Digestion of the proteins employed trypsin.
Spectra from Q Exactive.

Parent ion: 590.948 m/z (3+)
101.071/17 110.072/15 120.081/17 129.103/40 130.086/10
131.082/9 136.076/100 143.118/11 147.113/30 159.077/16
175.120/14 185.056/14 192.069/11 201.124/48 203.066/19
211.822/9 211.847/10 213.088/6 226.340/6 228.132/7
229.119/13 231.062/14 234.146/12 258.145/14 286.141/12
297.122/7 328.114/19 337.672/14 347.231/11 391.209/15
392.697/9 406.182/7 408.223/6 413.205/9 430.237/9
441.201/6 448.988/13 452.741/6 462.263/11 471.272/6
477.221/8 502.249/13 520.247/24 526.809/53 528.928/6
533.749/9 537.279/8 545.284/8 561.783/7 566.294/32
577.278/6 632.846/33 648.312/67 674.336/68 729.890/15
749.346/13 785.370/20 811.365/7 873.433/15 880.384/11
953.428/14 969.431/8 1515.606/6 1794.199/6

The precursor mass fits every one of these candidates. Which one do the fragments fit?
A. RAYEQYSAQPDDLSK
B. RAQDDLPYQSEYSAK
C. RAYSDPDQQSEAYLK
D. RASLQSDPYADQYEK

Chosen: A (RAYEQYSAQPDDLSK). A count of matched b and y ions gives 14 for A, 1 for B, 2 for C and 1 for D.

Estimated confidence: 99%
Fragment matches: 147.113 [y1+]; 234.146 [y2+]; 347.231 [y3+]; 462.263 [y4+]; 577.278 [y5+]; 674.336 [y6+]; 337.672 [y6++]; 873.433 [y8+]; 391.209 [b3+]; 520.247 [b4+]; 648.312 [b5+]; 811.365 [b6+]; 406.182 [b6++]; 969.431 [b8+]; 129.103 [y1-H2O+]; 130.086 [y1-NH3+]; 785.370 [y7-NH3+]; 392.697 [y7-H2O++]; 502.249 [b4-H2O+]; 880.384 [b7-H2O+]; 441.201 [b7-NH3++]; 131.082 [internal SA-CO]; 159.077 [internal SA]; 201.124 [internal LS]; 203.066 [internal DD-CO]; 213.088 [internal PD]; 229.119 [internal DL]; 231.062 [internal DD]; 328.114 [internal PDD]; 101.071 [immonium Q]; 136.076 [immonium Y]